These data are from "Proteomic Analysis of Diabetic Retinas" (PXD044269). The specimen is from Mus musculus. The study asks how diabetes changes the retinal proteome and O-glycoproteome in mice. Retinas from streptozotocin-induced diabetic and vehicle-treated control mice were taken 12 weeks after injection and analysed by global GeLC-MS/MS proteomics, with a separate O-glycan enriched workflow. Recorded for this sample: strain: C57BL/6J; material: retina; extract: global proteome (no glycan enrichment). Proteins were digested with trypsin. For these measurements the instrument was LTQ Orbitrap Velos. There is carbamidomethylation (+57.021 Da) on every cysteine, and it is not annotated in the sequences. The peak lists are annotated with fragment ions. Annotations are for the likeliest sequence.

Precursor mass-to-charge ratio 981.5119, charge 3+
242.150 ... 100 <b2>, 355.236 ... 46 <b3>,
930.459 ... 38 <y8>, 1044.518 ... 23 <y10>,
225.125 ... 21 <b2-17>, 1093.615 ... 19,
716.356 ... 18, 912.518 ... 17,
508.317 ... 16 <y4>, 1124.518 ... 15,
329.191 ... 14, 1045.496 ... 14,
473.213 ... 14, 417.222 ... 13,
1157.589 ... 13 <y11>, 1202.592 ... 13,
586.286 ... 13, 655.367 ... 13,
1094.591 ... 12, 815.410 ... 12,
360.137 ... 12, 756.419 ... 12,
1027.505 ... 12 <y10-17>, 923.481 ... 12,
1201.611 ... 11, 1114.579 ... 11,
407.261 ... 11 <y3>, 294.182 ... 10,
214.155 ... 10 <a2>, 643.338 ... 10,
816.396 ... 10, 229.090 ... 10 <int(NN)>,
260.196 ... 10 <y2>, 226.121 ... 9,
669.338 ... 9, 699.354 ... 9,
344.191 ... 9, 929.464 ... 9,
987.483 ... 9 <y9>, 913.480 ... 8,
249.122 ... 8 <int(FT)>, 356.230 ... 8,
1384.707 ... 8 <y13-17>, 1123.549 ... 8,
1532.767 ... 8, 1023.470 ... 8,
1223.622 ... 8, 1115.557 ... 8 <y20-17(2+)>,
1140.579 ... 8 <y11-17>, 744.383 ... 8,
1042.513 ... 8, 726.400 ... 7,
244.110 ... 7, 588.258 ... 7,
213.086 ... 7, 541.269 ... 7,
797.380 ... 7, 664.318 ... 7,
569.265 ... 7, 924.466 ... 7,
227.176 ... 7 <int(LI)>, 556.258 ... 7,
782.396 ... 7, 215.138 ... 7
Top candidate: IQLINNM[+15.9949]LDKVNEMIIGGGM[+15.9949]AFTFLK
Est. probability: 0.45
Not ruled out: IQLINNMLDKVNEM[+15.9949]IIGGGM[+15.9949]AFTFLK (0.40)
The peaks do not settle the modification site.
From protein: Phosphoglycerate kinase 1 (Pgk1, P09411)
Position in protein: 221-246
Taxon: Mus musculus
Probably co-isolated: YRIPADVDPLTITSSLSSDGVLTVNGPR, 3+, precursor 981.85. Ions: y3 329.191, y9 912.518, y11 1114.579, y12 1201.611